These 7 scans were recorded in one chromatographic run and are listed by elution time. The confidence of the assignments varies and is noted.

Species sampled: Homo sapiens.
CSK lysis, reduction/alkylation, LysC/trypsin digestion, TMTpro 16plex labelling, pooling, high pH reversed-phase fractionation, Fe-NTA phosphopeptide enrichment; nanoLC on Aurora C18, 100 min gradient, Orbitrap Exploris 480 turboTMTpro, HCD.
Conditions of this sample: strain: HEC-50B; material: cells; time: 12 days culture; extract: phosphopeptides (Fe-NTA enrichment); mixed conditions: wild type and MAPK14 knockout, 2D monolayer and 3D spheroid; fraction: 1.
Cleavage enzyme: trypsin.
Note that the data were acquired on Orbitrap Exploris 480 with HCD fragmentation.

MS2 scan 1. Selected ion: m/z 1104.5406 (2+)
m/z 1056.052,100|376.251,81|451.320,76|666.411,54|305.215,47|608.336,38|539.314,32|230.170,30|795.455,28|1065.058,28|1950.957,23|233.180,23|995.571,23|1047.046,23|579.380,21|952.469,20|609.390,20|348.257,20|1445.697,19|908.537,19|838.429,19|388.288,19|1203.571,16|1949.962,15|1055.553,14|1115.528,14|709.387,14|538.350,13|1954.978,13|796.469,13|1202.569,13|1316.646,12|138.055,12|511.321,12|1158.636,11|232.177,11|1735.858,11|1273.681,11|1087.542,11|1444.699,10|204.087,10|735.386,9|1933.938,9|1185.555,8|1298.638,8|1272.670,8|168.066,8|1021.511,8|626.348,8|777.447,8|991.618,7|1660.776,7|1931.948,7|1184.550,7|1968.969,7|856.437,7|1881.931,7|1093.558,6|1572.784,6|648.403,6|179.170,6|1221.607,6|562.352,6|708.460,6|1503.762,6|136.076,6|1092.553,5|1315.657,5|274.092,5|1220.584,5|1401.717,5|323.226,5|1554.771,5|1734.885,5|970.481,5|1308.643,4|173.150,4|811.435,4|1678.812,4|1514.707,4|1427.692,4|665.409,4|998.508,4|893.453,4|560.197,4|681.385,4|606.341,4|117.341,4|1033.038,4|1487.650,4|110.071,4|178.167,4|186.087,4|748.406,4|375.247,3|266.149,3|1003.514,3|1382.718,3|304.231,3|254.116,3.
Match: [TMTpro]-AYST[Phospho]ENYSLESQK[TMTpro]
P(correct): 0.80
Alternatives: [TMTpro]-AYS[Phospho]TENYSLESQK[TMTpro] (prob. 0.20)
Too few site-determining ions to place the modification firmly.
Source protein: FYVE, RhoGEF and PH domain-containing protein 6 (FGD6, Q6ZV73)
Neutral mass: 2207.067 Da
Ion assignments under the best match: 136.076 (immonium Y), 305.215 (intact tag), 348.257 (a1), 376.251 (b1), 451.320 (y1), 511.321 (a2), 539.314 (b2), 562.352 (y2-NH3), 579.380 (y2), 608.336 (b3-H2O), 626.348 (b3), 648.403 (y3-H2O), 666.411 (y3), 709.387 (b4-H3PO4), 777.447 (y4-H2O), 795.455 (y4), 838.429 (b5-H3PO4), 908.537 (y5), 952.469 (b6-H3PO4), 995.571 (y6), 1055.553 (p-H3PO4(2+)), 1115.528 (b7-H3PO4), 1158.636 (y7), 1202.569 (b8-H3PO4), 1203.571 (b8-H3PO4 M+1), 1272.670 (y8), 1273.681 (y8 M+1), 1315.657 (b9-H3PO4), 1401.717 (y9), 1444.699 (b10-H3PO4)

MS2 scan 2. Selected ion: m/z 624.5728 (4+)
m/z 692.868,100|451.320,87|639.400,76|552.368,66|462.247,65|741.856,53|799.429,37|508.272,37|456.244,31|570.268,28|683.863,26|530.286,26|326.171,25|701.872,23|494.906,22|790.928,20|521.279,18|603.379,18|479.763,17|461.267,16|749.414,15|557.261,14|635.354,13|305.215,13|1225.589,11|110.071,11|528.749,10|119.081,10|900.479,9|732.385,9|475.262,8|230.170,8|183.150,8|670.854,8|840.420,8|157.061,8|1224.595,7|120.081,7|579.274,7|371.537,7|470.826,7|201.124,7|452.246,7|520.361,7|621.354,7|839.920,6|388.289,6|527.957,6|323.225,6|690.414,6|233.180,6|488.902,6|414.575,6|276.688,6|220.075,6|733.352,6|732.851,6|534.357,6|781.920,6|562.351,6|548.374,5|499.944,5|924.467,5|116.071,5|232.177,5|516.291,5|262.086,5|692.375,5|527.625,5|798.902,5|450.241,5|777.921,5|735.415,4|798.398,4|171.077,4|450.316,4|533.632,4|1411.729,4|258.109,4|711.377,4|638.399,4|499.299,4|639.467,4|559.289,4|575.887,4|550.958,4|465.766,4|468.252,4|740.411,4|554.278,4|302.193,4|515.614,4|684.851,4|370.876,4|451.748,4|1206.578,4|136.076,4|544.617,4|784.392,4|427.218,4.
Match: [TMTpro]-S[Phospho]SFRGHTPLDLTC[Carbamidomethyl]STK[TMTpro]
P(correct): 0.60
Alternatives: [TMTpro]-SS[Phospho]FRGHTPLDLTC[Carbamidomethyl]STK[TMTpro] (prob. 0.40)
Too few site-determining ions to place the modification firmly.
Source protein: Nuclear factor NF-kappa-B p100 subunit (NFKB2, Q00653)
Neutral mass: 2494.262 Da
Ion assignments under the best match: 110.071 (immonium H), 120.081 (immonium F), 262.086 (TC[Carbamidomethyl] internal), 276.688 (y2(2+)), 305.215 (intact tag), 326.171 (PLD internal), 427.218 (TPLD internal), 451.320 (y1), 461.267 (b2-H3PO4), 479.763 (b6-H3PO4(2+)), 494.906 (b10(3+)), 528.749 (b6(2+)), 530.286 (b7-H3PO4(2+)), 534.357 (y2-H2O), 552.368 (y2), 570.268 (b7-H2O(2+)), 579.274 (b7(2+)), 635.354 (b9-H3PO4(2+)), 639.400 (y3), 692.868 (b10-H3PO4(2+)), 732.851 (b10-H2O(2+)), 733.352 (b10-H2O(2+) M+1), 741.856 (b10(2+)), 749.414 (b11-H3PO4(2+)), 798.398 (b11(2+)), 798.902 (b11(2+) M+1), 799.429 (y4), 839.920 (b12-H2O(2+)), 840.420 (b12-H2O(2+) M+1), 900.479 (y5)

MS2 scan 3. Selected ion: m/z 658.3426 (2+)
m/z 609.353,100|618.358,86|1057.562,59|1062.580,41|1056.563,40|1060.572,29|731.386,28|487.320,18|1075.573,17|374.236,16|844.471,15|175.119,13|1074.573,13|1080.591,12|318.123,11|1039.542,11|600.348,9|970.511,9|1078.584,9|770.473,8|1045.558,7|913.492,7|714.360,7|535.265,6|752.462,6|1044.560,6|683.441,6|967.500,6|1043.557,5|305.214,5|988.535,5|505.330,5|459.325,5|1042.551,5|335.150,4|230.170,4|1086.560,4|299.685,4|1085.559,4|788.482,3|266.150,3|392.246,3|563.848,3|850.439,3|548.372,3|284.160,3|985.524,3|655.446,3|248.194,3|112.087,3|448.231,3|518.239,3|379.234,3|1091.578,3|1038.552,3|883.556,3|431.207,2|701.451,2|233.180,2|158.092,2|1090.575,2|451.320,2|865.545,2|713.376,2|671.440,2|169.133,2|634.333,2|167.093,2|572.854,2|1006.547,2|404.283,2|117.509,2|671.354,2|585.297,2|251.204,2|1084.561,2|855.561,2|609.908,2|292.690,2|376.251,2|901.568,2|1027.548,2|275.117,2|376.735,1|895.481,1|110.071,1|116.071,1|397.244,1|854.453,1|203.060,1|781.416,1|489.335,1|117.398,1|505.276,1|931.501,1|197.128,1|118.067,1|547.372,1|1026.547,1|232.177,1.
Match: [TMTpro]-S[Phospho]LPVSIC[Carbamidomethyl]R
P(correct): 0.99
Source protein: SAM and SH3 domain-containing protein 1 (SASH1, O94885)
Neutral mass: 1314.671 Da
Ion assignments: 112.087 (immonium R-NH3), 158.092 (y1-NH3), 175.119 (y1), 266.150 (PVS-H2O internal), 284.160 (PVS internal), 305.214 (intact tag), 318.123 (y2-NH3), 335.150 (y2), 397.244 (LPVS internal), 431.207 (y3-NH3), 448.231 (y3), 487.320 (b2-H3PO4), 518.239 (y4-NH3), 535.265 (y4), 585.297 (b2), 609.353 (p-H3PO4(2+)), 634.333 (y5), 683.441 (b4-H3PO4), 713.376 (y6-H2O), 714.360 (y6-NH3), 731.386 (y6), 770.473 (b5-H3PO4), 781.416 (b4), 844.471 (y7), 850.439 (b5-H2O), 883.556 (b6-H3PO4)

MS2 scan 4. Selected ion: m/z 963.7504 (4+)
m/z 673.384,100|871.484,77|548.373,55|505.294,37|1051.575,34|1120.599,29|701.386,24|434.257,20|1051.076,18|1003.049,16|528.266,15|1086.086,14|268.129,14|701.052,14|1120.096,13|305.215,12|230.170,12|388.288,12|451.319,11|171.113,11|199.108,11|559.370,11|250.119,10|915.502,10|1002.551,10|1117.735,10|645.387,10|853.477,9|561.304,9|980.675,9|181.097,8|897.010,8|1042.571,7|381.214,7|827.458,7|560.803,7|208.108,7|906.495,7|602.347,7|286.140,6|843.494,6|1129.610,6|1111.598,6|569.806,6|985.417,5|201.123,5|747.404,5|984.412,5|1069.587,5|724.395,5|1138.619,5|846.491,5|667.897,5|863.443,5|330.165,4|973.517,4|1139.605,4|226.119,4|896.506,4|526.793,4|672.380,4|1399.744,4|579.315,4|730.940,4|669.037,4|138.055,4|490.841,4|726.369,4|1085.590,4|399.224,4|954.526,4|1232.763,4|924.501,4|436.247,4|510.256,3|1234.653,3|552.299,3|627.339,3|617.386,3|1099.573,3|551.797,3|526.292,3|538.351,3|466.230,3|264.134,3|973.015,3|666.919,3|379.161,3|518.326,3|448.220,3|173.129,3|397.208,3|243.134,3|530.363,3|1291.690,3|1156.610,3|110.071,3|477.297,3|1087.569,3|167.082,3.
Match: [TMTpro]-EAPAPTPTSLEVSS[Phospho]PPDTTEEVDHK[TMTpro]PK[TMTpro]
P(correct): 0.90
Alternatives: [TMTpro]-EAPAPTPTSLEVS[Phospho]SPPDTTEEVDHK[TMTpro]PK[TMTpro] (prob. 0.05)
Too few site-determining ions to place the modification firmly.
Source protein: Na(+)/H(+) exchange regulatory cofactor NHE-RF3 (PDZK1, Q5T2W1)
Neutral mass: 3850.972 Da
Ion assignments under the best match: 110.071 (immonium H), 171.113 (PT-CO internal), 173.129 (SL-CO internal), 181.097 (PT-H2O internal), 199.108 (PT internal), 201.123 (SL internal), 243.134 (LE internal), 268.129 (PTS-H2O internal), 286.140 (PTS internal), 305.215 (intact tag), 330.165 (SLE internal), 397.208 (PTPT internal), 399.224 (PTSL internal), 434.257 (b1), 451.319 (y1), 477.297 (a2), 490.841 (y3(2+)), 505.294 (b2), 528.266 (PTSLE internal), 530.363 (y2-H2O), 548.373 (y2), 559.370 (y4(2+)), 602.347 (b3), 627.339 (PTSLEV internal), 645.387 (a4), 673.384 (b4), 701.052 (y13(3+)), 701.386 (y13(3+) M+1), 730.940 (y7(2+)), 843.494 (a6), 853.477 (b6-H2O), 871.484 (b6), 896.506 (y10(2+)), 897.010 (y10(2+) M+1), 980.675 (y3), 1002.551 (y12(2+)), 1003.049 (y12(2+) M+1), 1042.571 (y13-NH3(2+)), 1051.076 (y13(2+)), 1051.575 (b8-H2O), 1069.587 (b8), 1085.590 (y14-H3PO4(2+)), 1117.735 (y4), 1156.610 (b9), 1232.763 (y5)

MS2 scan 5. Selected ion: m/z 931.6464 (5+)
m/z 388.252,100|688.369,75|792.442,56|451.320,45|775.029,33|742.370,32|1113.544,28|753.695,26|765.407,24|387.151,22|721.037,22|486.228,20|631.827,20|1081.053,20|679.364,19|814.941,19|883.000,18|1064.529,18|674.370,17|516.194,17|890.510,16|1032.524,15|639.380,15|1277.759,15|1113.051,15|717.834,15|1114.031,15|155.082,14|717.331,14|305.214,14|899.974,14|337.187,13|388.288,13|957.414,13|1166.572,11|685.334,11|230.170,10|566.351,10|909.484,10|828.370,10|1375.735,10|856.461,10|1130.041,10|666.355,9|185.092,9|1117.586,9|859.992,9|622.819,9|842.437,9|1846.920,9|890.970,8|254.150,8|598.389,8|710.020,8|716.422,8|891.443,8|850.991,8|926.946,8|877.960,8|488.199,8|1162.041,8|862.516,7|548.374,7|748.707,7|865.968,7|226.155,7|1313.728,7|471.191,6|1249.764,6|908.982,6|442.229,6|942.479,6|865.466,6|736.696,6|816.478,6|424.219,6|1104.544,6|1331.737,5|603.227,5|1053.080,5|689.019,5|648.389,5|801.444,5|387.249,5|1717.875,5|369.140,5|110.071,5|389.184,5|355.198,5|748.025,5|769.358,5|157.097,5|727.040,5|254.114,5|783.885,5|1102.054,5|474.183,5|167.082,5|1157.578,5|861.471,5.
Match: [TMTpro]-T[Phospho]PPRDLPTIPGVTSPSSDEPPM[Oxidation]EASQSHLRNS[Phospho]PEDK[TMTpro]
P(correct): 0.85
Alternatives: [TMTpro]-T[Phospho]PPRDLPTIPGVTSPSSDEPPM[Oxidation]EASQS[Phospho]HLRNSPEDK[TMTpro] (prob. 0.10)
Too few site-determining ions to place the modification firmly.
Source protein: Eukaryotic translation initiation factor 4E-binding protein 1 (EIF4EBP1, Q13541)
Neutral mass: 4653.196 Da
Ion assignments under the best match: 110.071 (immonium H), 155.082 (PG internal), 157.097 (GV internal), 167.082 (SP-H2O internal), 185.092 (SP internal), 254.150 (PGV internal), 305.214 (intact tag), 355.198 (PGVT internal), 387.151 (PSSD internal), 442.229 (PGVTS internal), 451.320 (y1), 471.191 (EPPM[Oxidation] internal), 486.228 (b1), 516.194 (PSSDE internal), 566.351 (y2), 622.819 (b8-H2O(2+)), 631.827 (b8(2+)), 639.380 (b9-H3PO4(2+)), 679.364 (b9-H2O(2+)), 688.369 (b9(2+)), 716.422 (b11-H3PO4(2+)), 765.407 (b11(2+)), 775.029 (y17(3+)), 783.885 (y10(2+)), 792.442 (y4), 814.941 (b12(2+)), 816.478 (b13-H3PO4(2+)), 842.437 (y12-H3PO4(2+)), 856.461 (b13-H2O(2+)), 859.992 (b14-H3PO4(2+)), 861.471 (y5-H3PO4), 865.466 (b13(2+)), 865.968 (b13(2+) M+1), 877.960 (y13-H3PO4(2+)), 899.974 (b14-H2O(2+)), 908.982 (b14(2+)), 909.484 (b14(2+) M+1), 926.946 (y13(2+)), 942.479 (y14-H3PO4(2+)), 1102.054 (b18(2+)), 1113.051 (y17-H3PO4(2+)), 1113.544 (y17-H3PO4(2+) M+1), 1117.586 (b19-H3PO4(2+)), 1130.041 (y17-CH4SO(2+)), 1157.578 (b19-H2O(2+)), 1162.041 (y17(2+)), 1166.572 (b19(2+)), 1277.759 (b9-H3PO4), 1375.735 (b9)

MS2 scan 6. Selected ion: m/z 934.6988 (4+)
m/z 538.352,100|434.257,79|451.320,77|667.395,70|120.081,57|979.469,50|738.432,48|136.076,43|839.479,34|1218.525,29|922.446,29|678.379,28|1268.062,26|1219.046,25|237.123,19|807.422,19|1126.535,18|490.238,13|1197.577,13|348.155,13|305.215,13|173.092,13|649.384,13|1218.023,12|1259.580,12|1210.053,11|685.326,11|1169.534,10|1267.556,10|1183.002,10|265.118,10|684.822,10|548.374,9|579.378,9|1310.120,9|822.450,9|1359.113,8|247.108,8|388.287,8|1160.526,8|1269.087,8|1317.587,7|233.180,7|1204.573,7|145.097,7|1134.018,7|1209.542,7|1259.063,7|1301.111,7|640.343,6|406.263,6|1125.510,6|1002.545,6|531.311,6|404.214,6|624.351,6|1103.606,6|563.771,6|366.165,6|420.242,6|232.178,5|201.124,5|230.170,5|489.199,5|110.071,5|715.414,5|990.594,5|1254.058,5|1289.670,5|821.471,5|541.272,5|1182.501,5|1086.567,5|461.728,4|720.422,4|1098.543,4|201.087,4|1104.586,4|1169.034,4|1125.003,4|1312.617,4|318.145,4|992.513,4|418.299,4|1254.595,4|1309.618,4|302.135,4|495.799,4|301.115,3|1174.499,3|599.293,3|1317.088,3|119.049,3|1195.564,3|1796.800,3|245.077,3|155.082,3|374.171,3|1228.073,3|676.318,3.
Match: [TMTpro]-EPFEDGFANGEEST[Phospho]PTRDAVVTYTAESK[TMTpro]
P(correct): 0.50
Alternatives: [TMTpro]-EPFEDGFANGEES[Phospho]TPTRDAVVTYTAESK[TMTpro] (prob. 0.35); [TMTpro]-EPFEDGFANGEESTPT[Phospho]RDAVVTYTAESK[TMTpro] (prob. 0.10)
Too few site-determining ions to place the modification firmly.
Source protein: Solute carrier family 12 member 2 (SLC12A2, P55011)
Neutral mass: 3734.766 Da
Ion assignments under the best match: 120.081 (immonium F), 136.076 (immonium Y), 145.097 (TA-CO internal), 155.082 (TA-H2O internal), 173.092 (TA internal), 201.087 (AE internal), 201.124 (VT internal), 237.123 (TY-CO internal), 245.077 (ED internal), 247.108 (TY-H2O internal), 265.118 (TY internal), 301.115 (NGE internal), 302.135 (TAE internal), 305.215 (intact tag), 348.155 (TYT-H2O internal), 366.165 (TYT internal), 374.171 (PFE internal), 406.263 (a1), 420.242 (y5(2+)), 434.257 (b1), 451.320 (y1), 489.199 (PFED internal), 531.311 (b2), 538.352 (y2), 541.272 (PTRDA internal), 640.343 (PTRDAV internal), 649.384 (y3-H2O), 667.395 (y3), 678.379 (b3), 720.422 (y4-H2O), 738.432 (y4), 807.422 (b4), 821.471 (y5-H2O), 822.450 (y12(2+)), 839.479 (y5), 922.446 (b5), 979.469 (b6), 1002.545 (y6), 1086.567 (y7-NH3), 1098.543 (a7), 1126.535 (b7), 1169.034 (b19-H3PO4(2+)), 1169.534 (b19-H3PO4(2+) M+1), 1182.501 (b18(2+)), 1183.002 (b18(2+) M+1), 1197.577 (b8), 1204.573 (y19-NH3(2+)), 1218.023 (b19(2+)), 1218.525 (b19(2+) M+1), 1267.556 (b20(2+)), 1268.062 (b20(2+) M+1), 1317.088 (b21(2+)), 1317.587 (b21(2+) M+1), 1359.113 (b22-NH3(2+)), 1796.800 (b14-H3PO4)

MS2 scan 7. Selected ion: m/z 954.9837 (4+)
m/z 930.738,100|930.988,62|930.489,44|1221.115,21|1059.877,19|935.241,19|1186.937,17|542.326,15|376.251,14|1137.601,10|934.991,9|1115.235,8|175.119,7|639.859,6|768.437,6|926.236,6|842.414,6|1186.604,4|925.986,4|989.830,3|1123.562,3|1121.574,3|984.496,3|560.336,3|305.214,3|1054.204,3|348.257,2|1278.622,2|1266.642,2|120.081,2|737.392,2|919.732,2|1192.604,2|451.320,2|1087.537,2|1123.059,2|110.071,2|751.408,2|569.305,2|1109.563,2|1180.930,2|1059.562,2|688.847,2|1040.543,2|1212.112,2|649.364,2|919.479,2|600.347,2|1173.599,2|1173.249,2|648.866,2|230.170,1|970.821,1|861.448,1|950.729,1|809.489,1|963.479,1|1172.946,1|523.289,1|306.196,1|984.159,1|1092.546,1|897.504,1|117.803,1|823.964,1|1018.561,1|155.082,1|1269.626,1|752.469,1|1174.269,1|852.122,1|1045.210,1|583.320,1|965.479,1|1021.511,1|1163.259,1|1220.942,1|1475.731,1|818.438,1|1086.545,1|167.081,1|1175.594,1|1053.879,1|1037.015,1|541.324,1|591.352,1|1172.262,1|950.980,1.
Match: [TMTpro]-APS[Phospho]PLGPTRDPVATFLETC[Carbamidomethyl]REPGSQPAGPASLR
P(correct): 0.90
Alternatives: [TMTpro]-APSPLGPT[Phospho]RDPVATFLETC[Carbamidomethyl]REPGSQPAGPASLR (prob. 0.05)
Too few site-determining ions to place the modification firmly.
Source protein: Fanconi anemia core complex-associated protein 100 (FAAP100, Q0VG06)
Neutral mass: 3815.906 Da
Ion assignments under the best match: 120.081 (immonium F), 175.119 (y1), 305.214 (intact tag), 348.257 (a1), 376.251 (b1), 542.326 (b3-H3PO4), 569.305 (y12(2+)), 583.320 (y6-NH3), 600.347 (y6), 639.859 (b10-H3PO4(2+)), 688.847 (b10(2+)), 751.408 (y8-NH3), 752.469 (b5-H3PO4), 768.437 (y8), 809.489 (b6-H3PO4), 823.964 (b14-H3PO4(2+)), 842.414 (y16(2+)), 897.504 (b15-H3PO4(2+)), 930.489 (p-H3PO4(4+)), 930.738 (p-H3PO4(4+) M+1), 930.988 (p-H3PO4(4+) M+2), 950.729 (p-NH3(4+)), 950.980 (p-NH3(4+) M+1), 963.479 (y18(2+)), 970.821 (y27(3+)), 989.830 (y28(3+)), 1018.561 (b17-H3PO4(2+)), 1037.015 (y19(2+)), 1040.543 (y11), 1059.877 (y30(3+)), 1087.537 (y20(2+)), 1109.563 (b18-NH3(2+)), 1123.059 (y21(2+)), 1123.562 (y21(2+) M+1), 1137.601 (y12), 1212.112 (y23-H2O(2+)), 1221.115 (y23(2+)), 1266.642 (y13), 1269.626 (y24-H2O(2+)), 1278.622 (y24(2+)), 1475.731 (y28-NH3(2+))